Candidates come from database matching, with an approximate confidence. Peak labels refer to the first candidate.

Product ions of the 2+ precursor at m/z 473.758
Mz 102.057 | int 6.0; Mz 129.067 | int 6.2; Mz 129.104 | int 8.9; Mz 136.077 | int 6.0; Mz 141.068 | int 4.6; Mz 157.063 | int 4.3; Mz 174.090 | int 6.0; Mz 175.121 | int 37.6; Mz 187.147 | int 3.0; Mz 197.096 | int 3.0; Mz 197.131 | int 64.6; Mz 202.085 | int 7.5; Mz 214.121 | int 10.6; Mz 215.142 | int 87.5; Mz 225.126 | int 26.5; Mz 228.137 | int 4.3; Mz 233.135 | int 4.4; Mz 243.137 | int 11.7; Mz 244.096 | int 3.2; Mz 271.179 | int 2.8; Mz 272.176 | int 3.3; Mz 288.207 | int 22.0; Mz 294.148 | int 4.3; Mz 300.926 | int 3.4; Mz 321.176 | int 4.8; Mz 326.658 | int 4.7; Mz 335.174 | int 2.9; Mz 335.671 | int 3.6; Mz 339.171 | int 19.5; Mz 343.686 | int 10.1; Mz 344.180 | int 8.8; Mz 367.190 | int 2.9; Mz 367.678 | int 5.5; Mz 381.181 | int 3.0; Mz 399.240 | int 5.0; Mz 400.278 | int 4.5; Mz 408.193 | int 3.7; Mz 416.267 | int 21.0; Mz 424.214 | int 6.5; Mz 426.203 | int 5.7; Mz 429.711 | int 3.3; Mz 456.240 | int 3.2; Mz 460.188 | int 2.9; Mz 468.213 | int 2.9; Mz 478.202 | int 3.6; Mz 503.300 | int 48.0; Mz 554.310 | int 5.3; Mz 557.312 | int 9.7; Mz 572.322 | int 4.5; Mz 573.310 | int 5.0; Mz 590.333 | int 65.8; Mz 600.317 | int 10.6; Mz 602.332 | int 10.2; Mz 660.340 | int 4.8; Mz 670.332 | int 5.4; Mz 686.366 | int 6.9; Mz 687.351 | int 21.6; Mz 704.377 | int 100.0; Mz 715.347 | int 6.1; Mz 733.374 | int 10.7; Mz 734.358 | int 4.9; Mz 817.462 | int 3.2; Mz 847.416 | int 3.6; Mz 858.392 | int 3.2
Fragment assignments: y1 175.121; y2 288.207; y3 416.267; y4 503.300; y5 590.333; y6 704.377; y7 817.462; b2 243.137; y2-NH3 271.179; y3-NH3 399.240; y5-H2O 572.322; y5-NH3 573.310; y6-H2O 686.366; y6-NH3 687.351; y6-H2O^2 343.686; y6-NH3^2 344.180; b2-H2O 225.126; b3-H2O 339.171; b4-H2O 426.203; a1 102.057; a2 215.142; int NS-CO 174.090; int NS 202.085; int LN 228.137
Putative peptide: ELNSSQIR
Reliability: 99%
Formula: C38H67N13O15 | Theoretical neutral mass: 945.4880 Da | Share of listed intensity explained: 67% | Stretches of unproven order: none

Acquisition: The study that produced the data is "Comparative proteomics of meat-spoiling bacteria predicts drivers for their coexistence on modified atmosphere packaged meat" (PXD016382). Conditions of this sample: material: bacterial cells; medium: meat simulation medium; time: exponential growth phase. enzyme=trypsin. Tandem mass spectra were obtained on Q Exactive HF-X by means of HCD fragmentation.